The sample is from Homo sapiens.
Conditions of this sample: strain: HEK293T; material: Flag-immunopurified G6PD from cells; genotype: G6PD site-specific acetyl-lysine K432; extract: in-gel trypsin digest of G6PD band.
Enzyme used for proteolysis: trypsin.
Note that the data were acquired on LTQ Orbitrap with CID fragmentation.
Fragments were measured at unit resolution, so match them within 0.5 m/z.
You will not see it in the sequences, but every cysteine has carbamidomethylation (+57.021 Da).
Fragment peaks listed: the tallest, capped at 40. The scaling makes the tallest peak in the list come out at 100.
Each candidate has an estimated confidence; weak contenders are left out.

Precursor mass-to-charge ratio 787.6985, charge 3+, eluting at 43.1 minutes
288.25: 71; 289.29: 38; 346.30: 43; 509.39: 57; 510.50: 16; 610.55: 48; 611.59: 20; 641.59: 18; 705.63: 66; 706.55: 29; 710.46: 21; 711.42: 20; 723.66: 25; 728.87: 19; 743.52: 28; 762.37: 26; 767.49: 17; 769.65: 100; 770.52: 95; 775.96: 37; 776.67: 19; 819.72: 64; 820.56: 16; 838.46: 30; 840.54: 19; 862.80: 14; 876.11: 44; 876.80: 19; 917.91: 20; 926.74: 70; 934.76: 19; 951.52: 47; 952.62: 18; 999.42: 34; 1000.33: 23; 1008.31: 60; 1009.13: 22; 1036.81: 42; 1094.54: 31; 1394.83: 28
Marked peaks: y3 at 346.30, y4 at 509.39, y5 at 610.55, y6 at 723.66, y7 at 838.46, y8 at 951.52, b11^2+ at 641.59, b13^2+ at 762.37, b15^2+ at 876.80, b16^2+ at 926.74, b17^2+ at 1008.31, b18^2+ at 1036.81, y4 isotope at 510.50, y5 isotope at 611.59, y8 isotope at 952.62
ID: KPGMFFN[+0.9840]P[+15.9949]EESELDLTYGNR, probability 30%; or KP[+15.9949]GMFFN[+0.9840]PEESELDLTYGNR, probability 20%; or KPGM[+15.9949]FFN[+0.9840]PEESELDLTYGNR, probability 15%; or KPGM[+15.9949]FFNPEESELDLTYGNR isolated at M+1, probability 5%
Precursor neutral mass: 2360.074 Da